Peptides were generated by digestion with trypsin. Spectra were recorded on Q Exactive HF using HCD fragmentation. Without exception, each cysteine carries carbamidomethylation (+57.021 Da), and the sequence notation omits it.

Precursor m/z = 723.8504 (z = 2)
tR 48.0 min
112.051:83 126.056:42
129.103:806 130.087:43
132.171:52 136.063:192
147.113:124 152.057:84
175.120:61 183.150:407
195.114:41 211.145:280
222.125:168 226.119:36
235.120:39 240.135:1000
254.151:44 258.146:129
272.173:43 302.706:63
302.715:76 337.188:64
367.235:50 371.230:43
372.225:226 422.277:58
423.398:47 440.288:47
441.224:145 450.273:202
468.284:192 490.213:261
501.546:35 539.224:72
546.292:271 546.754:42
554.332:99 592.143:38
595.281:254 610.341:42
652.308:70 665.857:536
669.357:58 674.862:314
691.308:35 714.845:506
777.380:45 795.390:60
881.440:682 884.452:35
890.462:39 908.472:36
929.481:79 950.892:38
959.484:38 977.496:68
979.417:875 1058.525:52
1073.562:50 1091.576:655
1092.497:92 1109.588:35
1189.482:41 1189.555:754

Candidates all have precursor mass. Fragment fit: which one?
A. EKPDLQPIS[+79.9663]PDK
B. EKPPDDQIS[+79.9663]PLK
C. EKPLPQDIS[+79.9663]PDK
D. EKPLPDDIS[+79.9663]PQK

Choose D, EKPLPDDIS[+79.9663]PQK. Ion matches (b and y): 6 for A, 6 for B, 9 for C and 14 for D.

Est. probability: 99%
Identified fragments: {"147.11": "y1", "372.23": "y3", "539.22": "y4", "652.31": "y5", "979.42": "y8", "490.21": "y8++", "1092.50": "y9", "546.75": "y9++", "1189.56": "y10", "595.28": "y10++", "258.15": "b2", "468.28": "b4", "795.39": "b7", "908.47": "b8", "129.10": "y1-H2O", "130.09": "y1-NH3", "554.33": "y5-H3PO4", "669.36": "y6-H3PO4", "881.44": "y8-H3PO4", "441.22": "y8-H3PO4++", "1091.58": "y10-H3PO4", "546.29": "y10-H3PO4++", "610.34": "y11-H3PO4++", "240.14": "b2-H2O", "337.19": "b3-H2O", "450.27": "b4-H2O", "777.38": "b7-H2O", "890.46": "b8-H2O", "977.50": "b9-H3PO4", "440.29": "a4", "674.86": "precursor-H3PO4++", "714.85": "precursor-H2O++", "183.15": "internal PL-CO", "211.15": "internal PL", "226.12": "internal PQ"}